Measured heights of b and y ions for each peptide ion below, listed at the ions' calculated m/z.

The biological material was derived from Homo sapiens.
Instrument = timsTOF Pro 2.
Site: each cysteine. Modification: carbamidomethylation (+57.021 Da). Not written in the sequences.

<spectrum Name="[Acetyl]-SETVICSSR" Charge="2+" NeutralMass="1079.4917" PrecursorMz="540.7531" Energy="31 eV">
<productMz>259.092 262.151 349.183 360.140 459.209 509.214 622.298 721.366 822.414 951.456</productMz>
<rel_int>0.28 0.14 0.04 0.16 0.35 0.47 1.00 0.40 0.05 0.11</rel_int>
<label>"b2" "y2" "y3" "b3" "b4" "y4" "y5" "y6" "y7" "y8"</label>
</spectrum>

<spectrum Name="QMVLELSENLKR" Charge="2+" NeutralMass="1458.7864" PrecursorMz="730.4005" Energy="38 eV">
<productMz>416.298 530.341 601.301 659.383 714.385 746.416 859.500 988.542 1101.626 1200.695</productMz>
<rel_int>0.39 0.19 0.41 0.19 0.96 0.30 1.00 0.22 0.48 0.98</rel_int>
<label>"y3" "y4" "b5" "y5" "b6" "y6" "y7" "y8" "y9" "y10"</label>
</spectrum>

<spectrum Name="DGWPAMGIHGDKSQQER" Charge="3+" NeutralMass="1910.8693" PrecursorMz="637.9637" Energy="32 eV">
<productMz>359.135 542.760 560.279 627.813 647.311 658.265 693.333 728.852 775.406 777.378 947.454 1084.513 1385.659</productMz>
<rel_int>0.30 0.38 0.87 1.00 0.56 0.20 0.71 0.56 0.14 0.42 0.14 0.42 0.14</rel_int>
<label>"b3" "y9(2+)" "y4" "y11(2+)" "y5" "b6" "y12(2+)" "y13(2+)" "y6" "y14(2+)" "y8" "y9" "y12"</label>
</spectrum>

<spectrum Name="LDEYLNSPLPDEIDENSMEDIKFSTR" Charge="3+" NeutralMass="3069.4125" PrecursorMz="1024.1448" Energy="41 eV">
<productMz>229.118 276.167 358.161 376.227 498.261 510.267 521.224 563.782 634.308 638.362 748.351 835.383 932.436 995.516 1013.457 1045.520 1069.999 1118.526 1126.556 1162.042 1213.588 1219.063 1257.600 1275.605 1327.631 1357.137</productMz>
<rel_int>0.71 0.51 0.94 0.75 0.45 0.34 0.73 0.38 0.87 0.09 0.25 0.72 0.19 0.21 0.75 0.53 0.27 0.84 0.37 0.72 0.10 1.00 0.21 0.25 0.09 0.45</rel_int>
<label>"b2" "y2" "b3" "y6(2+)" "y8(2+)" "y4" "b4" "y9(2+)" "b5" "y5" "b6" "b7" "b8" "y8" "y17(2+)" "b9" "y18(2+)" "y19(2+)" "y9" "y20(2+)" "y10" "y21(2+)" "b11" "y22(2+)" "y11" "y23(2+)"</label>
</spectrum>

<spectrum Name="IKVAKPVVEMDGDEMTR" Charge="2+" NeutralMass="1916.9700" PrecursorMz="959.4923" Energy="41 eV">
<productMz>276.167 341.255 407.207 412.292 536.250 540.387 637.440 651.277 708.298 736.508 954.366 1083.408 1182.477 1210.686 1281.545 1378.598 1382.735 1506.693</productMz>
<rel_int>0.14 0.16 0.52 0.84 0.69 1.00 0.12 0.12 0.62 0.64 0.12 0.50 0.55 0.30 0.31 0.60 0.77 0.12</rel_int>
<label>"y2" "b3" "y3" "b4" "y4" "b5" "b6" "y5" "y6" "b7" "y8" "y9" "y10" "b11" "y11" "y12" "b13" "y13"</label>
</spectrum>

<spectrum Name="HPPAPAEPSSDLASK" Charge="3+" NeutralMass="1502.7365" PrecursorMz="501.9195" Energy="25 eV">
<productMz>402.709 403.209 418.266 571.299 620.325 700.341 707.357 804.410 933.452</productMz>
<rel_int>0.74 1.00 0.31 0.71 0.34 0.93 0.31 0.56 0.14</rel_int>
<label>"y8(2+)" "b4" "y4" "b6" "y6" "b7" "y7" "y8" "y9"</label>
</spectrum>

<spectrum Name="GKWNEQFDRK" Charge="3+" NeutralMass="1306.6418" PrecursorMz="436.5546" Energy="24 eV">
<productMz>283.158 303.214 418.241 468.730 486.246 561.770 565.309 615.289 693.368 822.410 936.453</productMz>
<rel_int>1.00 0.43 0.40 0.55 0.40 0.45 0.80 0.66 0.37 0.79 0.28</rel_int>
<label>"y4(2+)" "y2" "y3" "y7(2+)" "b4" "y8(2+)" "y4" "b5" "y5" "y6" "y7"</label>
</spectrum>

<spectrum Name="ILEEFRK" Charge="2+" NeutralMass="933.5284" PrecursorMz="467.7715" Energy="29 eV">
<productMz>303.214 450.282 579.325 632.329 708.367 788.430 821.452</productMz>
<rel_int>0.09 0.46 0.30 0.03 1.00 0.09 0.39</rel_int>
<label>"y2" "y3" "y4" "b5" "y5" "b6" "y6"</label>
</spectrum>

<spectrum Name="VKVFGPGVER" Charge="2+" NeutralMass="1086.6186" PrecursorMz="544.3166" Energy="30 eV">
<productMz>228.171 304.162 327.239 403.230 460.251 474.307 531.329 557.304 614.326 761.394 784.472 860.462 913.514 988.557</productMz>
<rel_int>0.02 0.08 0.17 0.08 0.10 0.10 0.07 0.49 0.67 1.00 0.04 0.52 0.03 0.04</rel_int>
<label>"b2" "y2" "b3" "y3" "y4" "b4" "b5" "y5" "y6" "y7" "b8" "y8" "b9" "y9"</label>
</spectrum>